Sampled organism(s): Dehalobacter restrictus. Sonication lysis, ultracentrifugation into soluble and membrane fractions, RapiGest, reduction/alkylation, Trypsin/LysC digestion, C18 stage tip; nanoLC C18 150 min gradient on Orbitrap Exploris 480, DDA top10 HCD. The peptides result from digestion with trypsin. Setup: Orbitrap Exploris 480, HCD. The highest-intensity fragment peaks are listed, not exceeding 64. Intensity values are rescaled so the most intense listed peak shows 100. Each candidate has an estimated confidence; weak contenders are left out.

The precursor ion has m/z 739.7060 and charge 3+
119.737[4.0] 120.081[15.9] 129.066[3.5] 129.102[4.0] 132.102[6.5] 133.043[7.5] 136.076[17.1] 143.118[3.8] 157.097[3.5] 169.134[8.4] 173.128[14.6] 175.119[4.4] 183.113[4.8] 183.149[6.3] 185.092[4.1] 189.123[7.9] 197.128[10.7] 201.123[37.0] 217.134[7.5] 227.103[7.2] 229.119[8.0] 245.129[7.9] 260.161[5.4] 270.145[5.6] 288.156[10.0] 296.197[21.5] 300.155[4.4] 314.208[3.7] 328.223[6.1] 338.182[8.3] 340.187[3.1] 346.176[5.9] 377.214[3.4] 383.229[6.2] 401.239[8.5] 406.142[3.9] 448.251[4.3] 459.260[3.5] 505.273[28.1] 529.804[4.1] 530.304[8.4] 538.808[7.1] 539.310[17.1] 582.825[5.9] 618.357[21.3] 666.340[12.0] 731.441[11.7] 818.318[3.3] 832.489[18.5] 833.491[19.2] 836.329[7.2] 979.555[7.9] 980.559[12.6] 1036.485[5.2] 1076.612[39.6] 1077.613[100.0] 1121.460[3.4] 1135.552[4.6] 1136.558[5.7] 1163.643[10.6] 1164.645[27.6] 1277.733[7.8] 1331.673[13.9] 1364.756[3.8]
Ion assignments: {"imm(F)": 120.08, "imm(C(cam))": 133.04, "imm(Y)": 136.08, "y1": 175.12, "a2": 201.12, "b2": 229.12, "y2": 338.18, "y11^2": 666.34, "y8": 1036.49, "y9": 1135.55, "y9 13C": 1136.56, "y11": 1331.67}
Putative IDs:
1. DIC(cam)SLSPIPVVADIHFDYR - fairly confident
Modifications: carbamidomethylation on C3 | Calculated mass: 2216.0936 Da | Precursor error: +1.2 ppm | Organism: Dehalobacter restrictus | Observed mass: 2216.096 Da | Order taken from the database: D1-I2, C3-I8, P9-V10, A12-D17